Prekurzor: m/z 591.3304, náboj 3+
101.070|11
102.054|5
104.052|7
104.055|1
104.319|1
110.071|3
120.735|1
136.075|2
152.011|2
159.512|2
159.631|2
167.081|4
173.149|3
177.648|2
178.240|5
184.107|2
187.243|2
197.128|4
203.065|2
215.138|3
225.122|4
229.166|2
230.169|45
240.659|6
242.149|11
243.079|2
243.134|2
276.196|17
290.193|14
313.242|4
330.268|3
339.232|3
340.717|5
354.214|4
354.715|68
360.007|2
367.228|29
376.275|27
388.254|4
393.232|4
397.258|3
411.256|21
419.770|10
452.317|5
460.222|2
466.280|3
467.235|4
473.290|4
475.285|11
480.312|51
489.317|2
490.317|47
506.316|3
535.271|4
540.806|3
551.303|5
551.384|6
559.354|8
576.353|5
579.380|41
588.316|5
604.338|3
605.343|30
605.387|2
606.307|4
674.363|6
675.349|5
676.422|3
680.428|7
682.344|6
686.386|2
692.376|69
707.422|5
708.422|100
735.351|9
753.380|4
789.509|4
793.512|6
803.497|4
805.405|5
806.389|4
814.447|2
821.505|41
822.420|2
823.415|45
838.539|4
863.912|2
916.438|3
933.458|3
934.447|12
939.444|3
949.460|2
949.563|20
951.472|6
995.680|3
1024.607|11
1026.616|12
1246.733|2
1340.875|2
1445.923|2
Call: [+229.1629]-HLVELQMSDNK[+229.1629] (confidence 99%)
Theoretical neutral mass: 1770.9704 Da
Precursor neutral mass: 1770.969 Da
Order not fixed by the main ion series: none
Peaks accounted for: 708.422 b4+, 692.376 y4+, 354.715 b4++, 480.312 b2+, 490.317 y2+, 230.169 intact tag, 823.415 y5+, 821.505 b5+, 579.380 b3+, 605.343 y3+, 367.228 b1+, 376.275 y1+, 411.256 b5++, 949.563 b6+, 290.193 b3++, 934.447 y6-NH3+, 475.285 b6++, 101.070 Q immonium, 242.149 LQ internal, 104.052 M immonium, 680.428 a4+, 793.512 a5+, 674.363 y4-H2O+, 240.659 b2++, 951.472 y6+, 551.384 a3+, 805.405 y5-H2O+, 675.349 y4-NH3+, 102.054 E immonium, 452.317 a2+, 588.316 y3-NH3+, 225.122 EL-H2O internal, 467.235 y6-H2O++, 473.290 y2-NH3+, 803.497 b5-H2O+, 806.389 y5-NH3+, 215.138 EL-CO internal, 540.806 b7++, 933.458 y6-H2O+, 339.232 a1+, 110.071 H immonium, 466.280 b6-H2O++, 243.134 EL internal, 203.065 SD internal, 460.222 LQMS internal

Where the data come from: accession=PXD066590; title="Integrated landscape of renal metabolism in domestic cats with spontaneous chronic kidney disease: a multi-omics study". Sample: Felis catus. The proteins had been digested by trypsin. The data come from Orbitrap Fusion Lumos.